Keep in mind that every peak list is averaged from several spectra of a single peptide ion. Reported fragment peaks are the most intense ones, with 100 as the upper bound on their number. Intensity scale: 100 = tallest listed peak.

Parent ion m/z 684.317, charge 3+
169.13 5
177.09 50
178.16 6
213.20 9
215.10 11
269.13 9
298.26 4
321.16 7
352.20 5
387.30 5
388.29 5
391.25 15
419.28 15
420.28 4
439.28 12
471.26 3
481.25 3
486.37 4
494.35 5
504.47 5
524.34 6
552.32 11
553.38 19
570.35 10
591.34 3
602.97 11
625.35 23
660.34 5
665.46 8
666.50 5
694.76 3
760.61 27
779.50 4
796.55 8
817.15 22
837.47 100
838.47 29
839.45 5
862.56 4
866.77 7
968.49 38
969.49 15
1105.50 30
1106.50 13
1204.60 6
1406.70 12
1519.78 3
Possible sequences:
- GFDVIISDVHMPDMDGFR, probability 99%
PTMs: none | Formula: C90H135N23O28S2 | Calculated monoisotopic mass: 2049.9288 Da | Matched intensity: 76% | Residues whose order the peaks leave open: F2-D3, P12-D13, D15-R18
Explained peaks: y4 at 494.35; y5 at 625.35; y7 at 837.47; y8 at 968.49; y9 at 1105.50; y9^2 at 553.38; y10 at 1204.60; y10^2 at 602.97; y11^2 at 660.34; y12 at 1406.70; y13 at 1519.78; y13^2 at 760.61; y14^2 at 817.15; y15^2 at 866.77; y17^3 at 665.46; b4 at 419.28; b14^2 at 779.50; a2 at 177.09; a4 at 391.25; b4+i at 420.28; y7+i at 838.47; y8+i at 969.49; y9+i at 1106.50

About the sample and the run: This one is from Zea mays. Frag. method: HCD. Low-resolution MS/MS; allow 0.5 m/z on fragment masses.